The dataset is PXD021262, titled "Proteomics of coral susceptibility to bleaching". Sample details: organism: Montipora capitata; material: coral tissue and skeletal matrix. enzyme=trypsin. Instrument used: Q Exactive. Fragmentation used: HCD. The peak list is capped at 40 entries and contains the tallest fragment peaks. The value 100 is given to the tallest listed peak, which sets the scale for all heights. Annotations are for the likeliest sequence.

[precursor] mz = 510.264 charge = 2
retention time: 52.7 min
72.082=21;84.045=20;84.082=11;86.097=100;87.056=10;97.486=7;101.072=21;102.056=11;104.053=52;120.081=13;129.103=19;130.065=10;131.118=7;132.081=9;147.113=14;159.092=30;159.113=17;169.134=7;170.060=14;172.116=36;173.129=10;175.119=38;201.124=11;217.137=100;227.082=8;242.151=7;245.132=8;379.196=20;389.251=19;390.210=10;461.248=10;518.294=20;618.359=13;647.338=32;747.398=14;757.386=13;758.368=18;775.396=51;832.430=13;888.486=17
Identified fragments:
m/z 84.045: imm. E-H2O
m/z 86.097: imm. L/I
m/z 101.072: imm. Q
m/z 102.056: imm. E
m/z 104.053: imm. M
m/z 175.119: y1
m/z 217.137: a2
m/z 242.151: internal-LQ
m/z 245.132: b2
m/z 379.196: y6-H2O++
m/z 389.251: y3
m/z 518.294: y4
m/z 647.338: y5
m/z 757.386: y6-H2O
m/z 758.368: y6-NH3
m/z 775.396: y6
m/z 888.486: y7
Ranking:
1) MLQEETIR: 99%
Calculated monoisotopic mass: 1018.5117 Da
Bonds covered: 6 of 7
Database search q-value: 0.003
Observed mass: 1018.513 Da
Peptide ends: one end was not made by the enzyme